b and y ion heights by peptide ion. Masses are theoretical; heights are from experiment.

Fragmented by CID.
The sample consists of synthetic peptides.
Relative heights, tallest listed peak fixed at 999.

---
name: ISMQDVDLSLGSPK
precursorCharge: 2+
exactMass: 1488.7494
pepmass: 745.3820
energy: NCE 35
mzs: [244.166,331.198,332.164,388.219,460.222,501.303,515.774,575.249,588.335,645.324,674.318,688.840,701.419,789.345,816.446,902.429,915.515,989.461,1030.542,1102.545,1158.600,1159.566,1246.598,1289.641,1343.651,1376.673]
intensities: [130,410,50,180,100,170,20,230,509,999,170,130,320,190,859,150,470,90,689,90,430,579,190,100,20,80]
ion: ["y2","y3","b3","y4","b4","y5","y10++","b5","y6","y12++","b6","y13++","y7","b7","y8","b8","y9","b9","y10","b10","y11","b11","b12","y12","b13","y13"]

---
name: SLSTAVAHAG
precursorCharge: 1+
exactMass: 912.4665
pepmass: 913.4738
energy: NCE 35
mzs: [284.135,355.172,454.241,525.278,559.309,626.326,630.346,713.358,767.405,826.442,838.442]
intensities: [60,90,40,30,20,30,30,70,539,20,999]
ion: ["y3","y4","y5","y6","b6","y7","b7","y8","b8","y9","b9"]

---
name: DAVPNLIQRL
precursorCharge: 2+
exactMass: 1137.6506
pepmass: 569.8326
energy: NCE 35
mzs: [187.071,286.140,288.203,416.262,427.266,476.801,504.285,529.346,610.320,723.404,851.462,853.525]
intensities: [50,120,30,40,999,90,80,40,30,30,20,440]
ion: ["b2","b3","y2","y3","y7++","y8++","b9++","y4","b6","b7","b8","y7"]

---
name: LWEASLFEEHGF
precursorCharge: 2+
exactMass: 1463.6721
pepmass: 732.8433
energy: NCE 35
mzs: [300.171,360.167,383.164,429.213,489.209,500.250,583.262,587.282,618.252,621.793,650.304,676.301,700.366,765.320,847.435,878.404,965.436,976.477,1036.473,1105.520,1165.516,1242.579,1351.595]
intensities: [460,70,20,160,110,170,30,80,400,60,230,170,250,879,140,370,639,80,649,30,999,20,10]
ion: ["b2","y3","y6++","b3","y4","b4","y10++","b5","y5","b10++","b11++","y11++","b6","y6","b7","y7","y8","b8","y9","b9","y10","b10","y11"]

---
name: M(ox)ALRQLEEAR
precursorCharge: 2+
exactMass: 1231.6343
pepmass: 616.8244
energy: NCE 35
mzs: [175.119,219.080,246.156,332.164,375.199,429.729,451.246,488.265,494.250,504.241,507.788,529.769,543.307,729.408,745.384,858.450,987.493,1058.530]
intensities: [30,20,999,20,370,10,10,80,50,60,30,20,40,90,130,340,899,130]
ion: ["y1","b2","y2","b3","y3","b7++","y7++","b4","b8++","y4","y8++","b9++","y9++","b6","y6","b7","b8","b9"]

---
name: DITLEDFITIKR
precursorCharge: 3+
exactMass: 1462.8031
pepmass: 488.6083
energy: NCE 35
mzs: [229.118,330.166,389.253,446.766,511.287,567.830,618.353]
intensities: [80,20,20,10,40,50,999]
ion: ["b2","b3","y6++","y7++","y8++","y9++","y10++"]

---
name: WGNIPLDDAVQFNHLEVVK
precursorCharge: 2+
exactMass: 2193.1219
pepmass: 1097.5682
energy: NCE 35
mzs: [345.250,358.151,471.235,474.292,568.288,587.376,642.359,681.372,699.872,724.435,757.386,796.399,804.384,813.928,838.478,862.454,911.426,918.996,925.447,974.981,976.018,982.463,985.547,1004.529,1024.515,1081.531,1113.605,1209.590,1212.674,1283.711,1356.658,1398.738,1470.701,1513.765,1607.760,1626.849,1720.844,1723.901,1849.887,1948.955,1951.028]
intensities: [20,130,120,60,30,60,20,30,20,120,30,130,10,20,330,999,110,100,70,150,130,50,270,70,310,230,170,120,110,210,150,290,50,90,20,40,40,629,50,10,20]
ion: ["y3","b3","b4","y4","b5","y5","y11++","b6","y12++","y6","y13++","b7","b14++","y14++","y7","y15++","b8","y16++","b16++","b17++","y17++","b9","y8","y18++","b18++","b10","y9","b11","y10","y11","b12","y12","b13","y13","b14","y14","b15","y15","b16","b17","y17"]

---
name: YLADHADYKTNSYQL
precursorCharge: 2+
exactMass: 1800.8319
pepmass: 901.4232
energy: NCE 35
mzs: [277.155,348.192,423.224,463.219,508.756,510.256,539.254,566.269,589.777,600.278,624.299,646.799,670.318,671.315,690.315,725.346,727.831,763.350,771.847,786.342,819.892,835.876,853.441,949.405,1016.505,1077.500,1131.532,1178.548,1202.569,1292.591,1339.628,1379.623,1454.655,1525.692,1542.686]
intensities: [40,40,30,50,30,30,20,10,30,230,50,30,320,280,60,120,160,450,140,749,130,999,320,549,619,270,350,60,360,140,190,110,50,110,270]
ion: ["b2","b3","y3","b4","y8++","y4","b9++","y9++","b10++","b5","y5","b11++","y11++","b6","b12++","y6","y12++","y13++","b13++","b7","y14++","b14++","y7","b8","y8","b9","y9","b10","y10","b11","y11","b12","y12","y13","b13"]

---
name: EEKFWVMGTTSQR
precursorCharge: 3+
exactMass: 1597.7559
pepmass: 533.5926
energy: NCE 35
mzs: [175.119,246.132,259.092,296.656,303.178,325.167,360.671,387.187,390.210,410.205,440.221,475.726,491.257,504.236,554.760,592.305,605.284,606.795,648.800,649.326,670.843,712.829,720.335,735.364,780.367,819.404,950.444,1007.466]
intensities: [103,52,34,69,103,138,34,448,896,155,155,413,672,327,69,327,172,138,34,999,121,52,103,121,327,310,52,17]
ion: ["y1","y4++","b2","y5++","y2","y6++","b5++","b3","y3","b6++","y8++","b7++","y4","b8++","b9++","y5","b10++","y10++","b11++","y6","y11++","b12++","b5","y12++","y7","b6","b7","b8"]

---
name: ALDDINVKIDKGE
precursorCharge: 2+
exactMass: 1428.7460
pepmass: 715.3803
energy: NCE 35
mzs: [300.155,333.177,415.182,448.204,451.751,508.293,528.266,561.288,565.806,613.343,623.320,642.309,679.862,689.383,741.378,788.451,869.473,902.494,982.557,1015.578,1097.584,1130.605,1225.679,1245.632]
intensities: [94,187,312,281,62,312,156,343,718,219,999,437,250,843,312,343,125,780,406,312,500,125,62,281]
ion: ["b3","y3","b4","y4","y8++","y9++","b5","y5","y10++","b11++","y11++","b6","y12++","y6","b7","y7","b8","y8","b9","y9","b10","y10","b11","y11"]